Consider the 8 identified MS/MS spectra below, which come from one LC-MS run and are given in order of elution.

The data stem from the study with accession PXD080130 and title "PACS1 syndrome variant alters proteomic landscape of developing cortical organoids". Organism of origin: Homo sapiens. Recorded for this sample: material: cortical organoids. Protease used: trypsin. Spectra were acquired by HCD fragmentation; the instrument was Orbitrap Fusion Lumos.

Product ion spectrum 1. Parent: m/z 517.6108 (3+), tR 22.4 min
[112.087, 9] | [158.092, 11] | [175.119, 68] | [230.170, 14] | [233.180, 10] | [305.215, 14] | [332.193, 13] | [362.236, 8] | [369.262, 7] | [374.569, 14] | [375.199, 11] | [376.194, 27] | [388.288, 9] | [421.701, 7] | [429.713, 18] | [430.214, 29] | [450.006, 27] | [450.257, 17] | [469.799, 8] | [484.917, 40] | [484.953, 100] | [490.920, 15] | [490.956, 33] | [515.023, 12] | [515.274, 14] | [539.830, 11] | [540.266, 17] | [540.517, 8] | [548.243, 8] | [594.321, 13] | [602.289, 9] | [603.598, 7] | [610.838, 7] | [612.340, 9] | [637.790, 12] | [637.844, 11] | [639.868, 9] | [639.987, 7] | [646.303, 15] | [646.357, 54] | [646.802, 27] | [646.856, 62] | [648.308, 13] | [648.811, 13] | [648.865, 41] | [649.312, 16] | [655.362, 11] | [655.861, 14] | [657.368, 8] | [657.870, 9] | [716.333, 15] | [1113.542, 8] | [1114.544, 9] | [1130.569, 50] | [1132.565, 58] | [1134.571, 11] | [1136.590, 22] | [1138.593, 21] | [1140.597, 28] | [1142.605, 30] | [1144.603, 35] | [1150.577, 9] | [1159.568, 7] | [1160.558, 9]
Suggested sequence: (+304.21)-K(+304.21)NSAS(+79.97)AER (0.95)
Chemical formula: C49[13C]14H110N15[15N]4O23P | Backbone bonds with an ion: 4 of 7 | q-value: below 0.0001 | Species: Homo sapiens
Peak annotations:
112.087  R-NH3 immonium
158.092  y1-NH3
175.119  y1
305.215  intact tag
369.262  b1++
375.199  y3
469.799  b3++
484.953  p-H3PO4+++
539.830  b5-H3PO4++
602.289  y6-H3PO4
639.868  b7-H3PO4++
716.333  y7-H3PO4

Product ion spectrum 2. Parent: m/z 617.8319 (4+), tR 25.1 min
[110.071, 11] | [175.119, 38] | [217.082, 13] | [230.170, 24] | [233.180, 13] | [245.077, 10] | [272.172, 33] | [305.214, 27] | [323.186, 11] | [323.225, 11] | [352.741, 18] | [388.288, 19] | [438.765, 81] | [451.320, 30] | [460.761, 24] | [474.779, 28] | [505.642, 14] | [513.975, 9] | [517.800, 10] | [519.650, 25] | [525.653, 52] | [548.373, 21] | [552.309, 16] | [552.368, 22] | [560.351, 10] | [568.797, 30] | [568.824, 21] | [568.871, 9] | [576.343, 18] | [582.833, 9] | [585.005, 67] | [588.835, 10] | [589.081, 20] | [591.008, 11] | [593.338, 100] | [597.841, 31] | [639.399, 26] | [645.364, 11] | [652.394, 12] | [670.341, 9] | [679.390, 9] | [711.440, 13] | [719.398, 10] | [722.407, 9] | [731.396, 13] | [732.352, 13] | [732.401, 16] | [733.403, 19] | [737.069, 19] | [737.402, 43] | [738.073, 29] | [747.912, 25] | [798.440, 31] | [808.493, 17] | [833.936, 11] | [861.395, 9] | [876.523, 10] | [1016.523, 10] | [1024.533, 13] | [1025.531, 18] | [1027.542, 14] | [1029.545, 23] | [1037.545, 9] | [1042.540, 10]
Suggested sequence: (+304.21)-RDS(+79.97)SGGTK(+304.21)DGDRPK(+304.21) (0.85) / (+304.21)-RDSSGGT(+79.97)K(+304.21)DGDRPK(+304.21) (0.05) / (+304.21)-RDSS(+79.97)GGTK(+304.21)DGDRPK(+304.21) (0.05)
Positional isomers that this scan does not fully resolve.
Chemical formula: C81[13C]21H174N25[15N]6O36P | Backbone bonds with an ion: 5 of 13 | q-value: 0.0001 | Species: Homo sapiens
Peak annotations for the first candidate:
305.214  intact tag
323.186  b3-H3PO4++
352.741  y3++
438.765  y5++
451.320  y1
548.373  y2
576.343  b2
593.338  p-H3PO4++++
645.364  b3-H3PO4
732.401  b4-H3PO4
747.912  b9-H3PO4++
833.936  b11-H3PO4++
876.523  y5

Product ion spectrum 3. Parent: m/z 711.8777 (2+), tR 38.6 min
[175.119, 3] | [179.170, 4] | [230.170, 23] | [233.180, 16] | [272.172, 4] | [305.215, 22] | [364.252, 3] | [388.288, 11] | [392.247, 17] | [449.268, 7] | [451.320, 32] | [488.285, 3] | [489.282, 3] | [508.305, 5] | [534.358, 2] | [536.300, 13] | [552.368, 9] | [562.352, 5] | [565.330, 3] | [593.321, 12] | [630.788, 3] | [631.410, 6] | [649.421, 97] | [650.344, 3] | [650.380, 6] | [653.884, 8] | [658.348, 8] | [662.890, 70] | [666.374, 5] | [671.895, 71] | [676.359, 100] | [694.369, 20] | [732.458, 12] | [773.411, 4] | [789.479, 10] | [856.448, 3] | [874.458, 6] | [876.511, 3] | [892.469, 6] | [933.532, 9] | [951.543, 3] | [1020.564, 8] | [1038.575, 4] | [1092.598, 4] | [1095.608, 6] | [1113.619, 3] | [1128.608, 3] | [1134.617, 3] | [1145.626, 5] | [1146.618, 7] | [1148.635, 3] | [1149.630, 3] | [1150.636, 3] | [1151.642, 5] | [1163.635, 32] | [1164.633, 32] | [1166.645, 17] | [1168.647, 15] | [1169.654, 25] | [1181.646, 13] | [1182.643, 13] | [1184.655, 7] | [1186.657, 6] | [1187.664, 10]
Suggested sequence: (+304.21)-SGSGT(+79.97)PTK(+304.21) (0.99)
Chemical formula: C45[13C]14H102N11[15N]4O22P | Backbone bonds with an ion: 7 of 7 | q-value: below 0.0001 | Species: Homo sapiens
Peak annotations:
305.215  intact tag
364.252  a1
392.247  b1
449.268  b2
451.320  y1
508.305  a3
534.358  y2-H2O
536.300  b3
552.368  y2
565.330  a4
593.321  b4
631.410  y3-H2O
649.421  y3
662.890  p-H3PO4++
676.359  b5-H3PO4
732.458  y4-H3PO4
773.411  b6-H3PO4
789.479  y5-H3PO4
874.458  b7-H3PO4
876.511  y6-H3PO4
933.532  y7-H3PO4

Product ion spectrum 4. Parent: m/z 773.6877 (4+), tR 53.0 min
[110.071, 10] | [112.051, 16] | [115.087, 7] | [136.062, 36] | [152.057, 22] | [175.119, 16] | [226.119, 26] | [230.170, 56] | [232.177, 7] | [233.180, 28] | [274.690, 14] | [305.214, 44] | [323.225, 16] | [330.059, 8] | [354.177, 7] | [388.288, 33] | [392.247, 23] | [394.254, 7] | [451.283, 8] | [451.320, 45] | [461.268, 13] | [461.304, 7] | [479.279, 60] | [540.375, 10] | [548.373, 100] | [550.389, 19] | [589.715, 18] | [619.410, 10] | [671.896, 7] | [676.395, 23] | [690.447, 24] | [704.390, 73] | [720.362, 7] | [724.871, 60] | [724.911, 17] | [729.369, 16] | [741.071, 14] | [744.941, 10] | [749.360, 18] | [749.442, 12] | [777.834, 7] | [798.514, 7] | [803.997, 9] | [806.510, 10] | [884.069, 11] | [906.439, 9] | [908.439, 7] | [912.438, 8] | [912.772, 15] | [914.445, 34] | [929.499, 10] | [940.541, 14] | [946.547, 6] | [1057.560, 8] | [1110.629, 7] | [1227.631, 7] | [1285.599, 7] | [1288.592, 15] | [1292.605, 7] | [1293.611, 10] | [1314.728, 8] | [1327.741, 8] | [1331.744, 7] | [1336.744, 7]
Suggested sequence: (+304.21)-SSPQPQQTS(+79.97)PK(+304.21)K(+304.21)DAAPK(+304.21) (0.85) / (+304.21)-SSPQPQQT(+79.97)SPK(+304.21)K(+304.21)DAAPK(+304.21) (0.15)
Positional isomers that this scan does not fully resolve.
Chemical formula: C108[13C]28H228N27[15N]8O42P | Backbone bonds with an ion: 10 of 16 | Species: Homo sapiens
Peak annotations for the first candidate:
274.690  y2++
305.214  intact tag
354.177  internal QPQ
392.247  b1
451.283  a2
451.320  y1
461.268  b2-H2O
479.279  b2
548.373  y2
589.715  y8+++
619.410  y3
676.395  a4
690.447  y4
704.390  b4
884.069  y8++
929.499  b6
1057.560  b7
1227.631  b9-H3PO4

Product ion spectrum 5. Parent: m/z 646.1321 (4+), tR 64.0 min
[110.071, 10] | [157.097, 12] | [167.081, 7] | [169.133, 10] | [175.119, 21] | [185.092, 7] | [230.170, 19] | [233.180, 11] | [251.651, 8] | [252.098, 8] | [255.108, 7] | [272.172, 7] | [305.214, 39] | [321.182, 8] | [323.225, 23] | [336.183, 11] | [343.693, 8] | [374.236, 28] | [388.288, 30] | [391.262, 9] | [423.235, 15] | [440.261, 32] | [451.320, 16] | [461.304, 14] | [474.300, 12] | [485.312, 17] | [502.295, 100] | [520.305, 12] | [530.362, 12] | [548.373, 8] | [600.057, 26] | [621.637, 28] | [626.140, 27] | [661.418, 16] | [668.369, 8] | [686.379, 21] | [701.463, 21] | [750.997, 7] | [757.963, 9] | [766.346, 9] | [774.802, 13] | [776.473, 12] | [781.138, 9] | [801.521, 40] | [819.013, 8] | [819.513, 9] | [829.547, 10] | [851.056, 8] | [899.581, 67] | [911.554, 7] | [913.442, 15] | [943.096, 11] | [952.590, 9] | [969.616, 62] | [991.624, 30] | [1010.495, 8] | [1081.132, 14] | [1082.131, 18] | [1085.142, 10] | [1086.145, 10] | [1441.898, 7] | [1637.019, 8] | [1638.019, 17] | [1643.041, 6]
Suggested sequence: (+304.21)-S(+79.97)QPSPVTVK(+304.21)PK(+304.21)PPAR (0.98)
Chemical formula: C95[13C]21H197N24[15N]6O32P | Backbone bonds with an ion: 10 of 14 | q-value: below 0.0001 | Species: Homo sapiens
Peak annotations:
157.097  internal PS-CO
167.081  internal PS-H2O
175.119  y1
185.092  internal PS
305.214  intact tag
423.235  y4-NH3
440.261  y4
485.312  y6++
502.295  b2-H3PO4
530.362  internal K(+304.21)P
600.057  y11+++
621.637  p-H3PO4++++
661.418  y13+++
686.379  b4-H3PO4
701.463  y7++
750.997  y8++
757.963  b9-H3PO4++
766.346  b4-H2O
801.521  y9++
829.547  internal PVTVK(+304.21)
851.056  y10++
899.581  y11++
943.096  y12++
952.590  y6-NH3
969.616  y6
991.624  y13++

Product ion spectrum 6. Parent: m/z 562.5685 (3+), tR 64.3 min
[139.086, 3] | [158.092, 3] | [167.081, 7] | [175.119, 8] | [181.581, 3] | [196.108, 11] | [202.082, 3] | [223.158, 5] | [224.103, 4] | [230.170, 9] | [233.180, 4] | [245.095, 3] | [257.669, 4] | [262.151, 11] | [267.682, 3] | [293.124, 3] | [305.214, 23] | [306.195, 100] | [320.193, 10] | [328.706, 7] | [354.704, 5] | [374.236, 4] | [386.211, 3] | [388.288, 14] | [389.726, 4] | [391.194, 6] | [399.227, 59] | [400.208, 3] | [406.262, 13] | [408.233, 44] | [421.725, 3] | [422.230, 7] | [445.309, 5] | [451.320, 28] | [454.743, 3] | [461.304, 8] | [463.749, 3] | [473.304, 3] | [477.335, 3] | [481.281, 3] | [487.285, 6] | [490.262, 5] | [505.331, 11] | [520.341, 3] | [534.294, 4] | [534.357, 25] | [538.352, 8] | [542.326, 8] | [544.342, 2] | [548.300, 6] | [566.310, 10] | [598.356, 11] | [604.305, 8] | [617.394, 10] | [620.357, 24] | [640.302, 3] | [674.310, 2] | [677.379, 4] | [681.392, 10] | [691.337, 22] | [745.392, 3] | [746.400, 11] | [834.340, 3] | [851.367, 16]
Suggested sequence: (+304.21)-S(+79.97)VS(+79.97)PC(+57.02)SNVESR (0.90)
Chemical formula: C55[13C]7H107N17[15N]2O29P2S | Backbone bonds with an ion: 7 of 10 | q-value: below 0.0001 | Species: Homo sapiens
Peak annotations:
158.092  y1-NH3
175.119  y1
262.151  y2
305.214  intact tag
391.194  y3
473.304  b2-H3PO4
490.262  y4
604.305  y5
640.302  b3-H3PO4
674.310  y6-NH3
691.337  y6
834.340  y7-NH3
851.367  y7

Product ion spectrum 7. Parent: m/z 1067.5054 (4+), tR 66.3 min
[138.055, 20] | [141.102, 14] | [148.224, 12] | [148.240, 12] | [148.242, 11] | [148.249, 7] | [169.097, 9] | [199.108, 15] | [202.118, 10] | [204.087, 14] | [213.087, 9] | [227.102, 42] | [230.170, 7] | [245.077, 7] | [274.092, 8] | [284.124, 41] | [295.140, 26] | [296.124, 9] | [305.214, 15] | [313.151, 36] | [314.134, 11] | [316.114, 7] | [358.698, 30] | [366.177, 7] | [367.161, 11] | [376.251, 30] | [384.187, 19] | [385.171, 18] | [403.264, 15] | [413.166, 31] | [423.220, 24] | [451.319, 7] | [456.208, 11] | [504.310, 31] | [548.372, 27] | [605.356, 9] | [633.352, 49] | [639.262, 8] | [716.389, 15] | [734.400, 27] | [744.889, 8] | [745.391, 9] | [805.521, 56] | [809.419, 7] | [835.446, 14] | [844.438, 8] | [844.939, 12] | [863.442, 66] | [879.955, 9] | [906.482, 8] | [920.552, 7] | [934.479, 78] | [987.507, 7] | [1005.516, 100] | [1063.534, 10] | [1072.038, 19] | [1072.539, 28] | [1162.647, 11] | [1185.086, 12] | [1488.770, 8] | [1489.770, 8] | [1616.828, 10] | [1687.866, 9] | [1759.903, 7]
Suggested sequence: (+304.21)-AQETEAAPSQAPADEPEPESAAAQS(+79.97)QENQDTRPK(+304.21) (0.99)
Chemical formula: C161[13C]14H279N46[15N]4O71P | Backbone bonds with an ion: 12 of 33 | Species: Homo sapiens
Peak annotations:
141.102  internal AP-CO
169.097  internal AP
199.108  internal EP-CO
227.102  internal EP
245.077  internal DE
284.124  internal PAD
295.140  internal PSQ-H2O
296.124  internal PES-H2O
305.214  intact tag
313.151  internal PSQ
314.134  internal PES
316.114  internal ADE
376.251  b1
384.187  internal APSQ
385.171  internal PESA
403.264  y4++
413.166  internal PADE
451.319  y1
456.208  internal PESAA
504.310  b2
548.372  y2
605.356  a3
633.352  b3
639.262  internal PADEPE
716.389  b4-H2O
734.400  b4
744.889  y10-H3PO4++
745.391  y10-H3PO4++ 13C
805.521  y4
835.446  a5
844.438  y12-H3PO4++
844.939  y12-H3PO4++ 13C
863.442  b5
879.955  y13-H3PO4++
906.482  a6
920.552  y5
934.479  b6
987.507  b7-H2O
1005.516  b7
1072.038  y17-H3PO4++
1072.539  y17-H3PO4++ 13C
1162.647  y7
1185.086  y19-H3PO4++
1488.770  y10-H3PO4
1489.770  y10-H3PO4 13C
1616.828  y11-H3PO4
1687.866  y12-H3PO4

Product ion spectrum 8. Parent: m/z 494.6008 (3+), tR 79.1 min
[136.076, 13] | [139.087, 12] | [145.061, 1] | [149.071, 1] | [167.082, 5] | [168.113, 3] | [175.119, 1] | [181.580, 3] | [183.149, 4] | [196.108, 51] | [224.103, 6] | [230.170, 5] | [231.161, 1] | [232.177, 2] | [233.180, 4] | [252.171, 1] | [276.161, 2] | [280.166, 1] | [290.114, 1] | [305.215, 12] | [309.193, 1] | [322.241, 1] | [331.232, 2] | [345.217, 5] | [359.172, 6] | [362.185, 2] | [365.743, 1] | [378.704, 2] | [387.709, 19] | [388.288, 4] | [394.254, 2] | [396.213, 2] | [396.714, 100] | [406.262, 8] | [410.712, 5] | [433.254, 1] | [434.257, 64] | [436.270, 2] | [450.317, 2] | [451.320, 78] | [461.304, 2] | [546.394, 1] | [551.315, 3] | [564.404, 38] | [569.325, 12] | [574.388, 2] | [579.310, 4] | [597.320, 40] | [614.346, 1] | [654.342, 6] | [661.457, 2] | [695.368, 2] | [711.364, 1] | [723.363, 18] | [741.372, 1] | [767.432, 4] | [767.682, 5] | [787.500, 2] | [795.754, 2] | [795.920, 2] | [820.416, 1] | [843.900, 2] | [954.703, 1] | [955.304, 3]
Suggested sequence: (+304.21)-EYGS(+79.97)PLK(+304.21) (0.99)
Chemical formula: C52[13C]14H107N10[15N]4O21P | Backbone bonds with an ion: 6 of 6 | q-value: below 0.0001
Peak annotations:
136.076  Y immonium
305.215  intact tag
331.232  y3++
365.743  y4-H3PO4++
394.254  y5-H3PO4++
406.262  a1
434.257  b1
451.320  y1
546.394  y2-H2O
564.404  y2
569.325  a2
579.310  b2-H2O
597.320  b2
654.342  b3
661.457  y3
723.363  b4-H3PO4
787.500  y5-H3PO4
820.416  b5-H3PO4